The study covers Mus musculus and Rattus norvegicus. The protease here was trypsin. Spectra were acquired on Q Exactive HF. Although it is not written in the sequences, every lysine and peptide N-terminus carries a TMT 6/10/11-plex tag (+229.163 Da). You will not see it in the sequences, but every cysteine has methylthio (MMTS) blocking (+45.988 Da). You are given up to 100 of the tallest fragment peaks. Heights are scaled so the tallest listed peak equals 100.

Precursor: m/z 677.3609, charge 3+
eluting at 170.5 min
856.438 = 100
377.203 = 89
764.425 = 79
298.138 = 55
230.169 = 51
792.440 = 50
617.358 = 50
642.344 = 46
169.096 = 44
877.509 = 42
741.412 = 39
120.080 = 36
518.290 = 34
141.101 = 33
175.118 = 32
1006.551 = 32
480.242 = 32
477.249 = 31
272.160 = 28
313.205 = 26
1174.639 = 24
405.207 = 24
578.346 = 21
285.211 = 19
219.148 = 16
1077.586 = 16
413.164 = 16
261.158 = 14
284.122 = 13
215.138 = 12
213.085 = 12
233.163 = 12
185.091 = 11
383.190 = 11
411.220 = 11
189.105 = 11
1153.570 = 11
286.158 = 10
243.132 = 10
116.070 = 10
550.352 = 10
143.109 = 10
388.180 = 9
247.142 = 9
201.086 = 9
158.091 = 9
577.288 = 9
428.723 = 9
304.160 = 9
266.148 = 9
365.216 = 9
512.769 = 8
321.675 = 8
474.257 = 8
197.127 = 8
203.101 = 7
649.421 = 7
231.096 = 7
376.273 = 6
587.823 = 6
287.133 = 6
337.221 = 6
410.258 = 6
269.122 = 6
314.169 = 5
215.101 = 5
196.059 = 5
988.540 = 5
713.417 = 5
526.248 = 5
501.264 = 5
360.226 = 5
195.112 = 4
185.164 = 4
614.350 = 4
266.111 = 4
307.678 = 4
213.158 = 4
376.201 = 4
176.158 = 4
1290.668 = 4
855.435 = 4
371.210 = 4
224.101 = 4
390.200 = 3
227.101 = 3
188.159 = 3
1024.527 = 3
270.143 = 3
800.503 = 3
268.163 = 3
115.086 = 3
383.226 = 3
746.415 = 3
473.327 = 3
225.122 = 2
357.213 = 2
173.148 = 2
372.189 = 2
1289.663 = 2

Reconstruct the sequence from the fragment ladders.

A precursor at m/z 677.3609 with charge 3+ means a neutral mass of 2029.061 Da.

In the y series, reading runs from the C-terminus and begins at water plus a proton (19.018):
y1 175.118: +156.100 = R
y2 304.160: +129.042 = E
y3 405.207: +101.047 = T
y4 518.290: +113.083 = L/I
y5 617.358: +99.068 = V
y6 764.425: +147.067 = F
y7 877.509: +113.084 = L/I
y8 1006.551: +129.042 = E
y9 1077.586: +71.035 = A
y10 1174.639: +97.053 = P
y11 1289.663: +115.024 = D
MH+ minus the last y ion: 740.41 = a gap that this step does not resolve

The b series is read from the N-terminus and starts from a proton (1.007):
b1 377.203: +376.196 = M(+15.99) with the terminal +229.16
b2 474.257: +97.054 = P
b4 642.344: +168.087 = a gap consistent with A + P
b5 741.412: +99.068 = V
b6 856.438: +115.026 = D
b8 1024.527: +168.089 = a gap consistent with A + P
b9 1153.570: +129.043 = E

Reading, N- to C-terminus: M(+15.99)P[168.087 Da]VDPAELFVLTER (unresolved stretches are given as masses). L = Leu or Ile.

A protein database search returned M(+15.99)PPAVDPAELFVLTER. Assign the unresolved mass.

PA accounts for the 168.087 gap (calc. 168.090).
Its calculated mass is 2029.076 Da, and the precursor gives 2029.061.

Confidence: secure
Annotation:
  120.080 imm F
  141.101 int. PA-CO
  158.091 y1-NH3
  169.096 int. PA
  175.118 y1
  185.091 int. DP-CO
  185.164 int. VL-CO
  195.112 int. PP
  197.127 int. LT-H2O
  201.086 int. AE
  203.101 int. TE-CO
  213.085 int. DP
  213.158 int. VL
  215.101 int. VD
  215.138 int. LT
  219.148 int. FV-CO
  225.122 int. EL-H2O
  230.169 cleaved tag
  231.096 int. TE
  233.163 int. LF-CO
  243.132 int. EL
  247.142 int. FV
  261.158 int. LF
  266.148 int. PPA
  268.163 int. PAV
  284.122 int. DPA
  287.133 y2-NH3
  298.138 int. PAE
  304.160 y2
  314.169 int. AEL
  360.226 int. LFV
  365.216 int. PPAV
  372.189 int. ELF-H2O
  377.203 b1
  383.190 int. PAVD
  388.180 y3-NH3
  390.200 int. ELF
  405.207 y3
  410.258 b2-CH4SO
  411.220 int. PAEL
  413.164 int. DPAE
  474.257 b2
  480.242 int. PPAVD
  501.264 y4-NH3
  518.290 y4
  578.346 b4-CH4SO
  587.823 y10^2+
  614.350 a4
  617.358 y5
  642.344 b4
  713.417 a5
  741.412 b5
  746.415 y6-H2O
  764.425 y6
  792.440 b6-CH4SO
  856.438 b6
  877.509 y7
  988.540 y8-H2O
  1006.551 y8
  1024.527 b8
  1077.586 y9
  1153.570 b9
  1174.639 y10
  1289.663 y11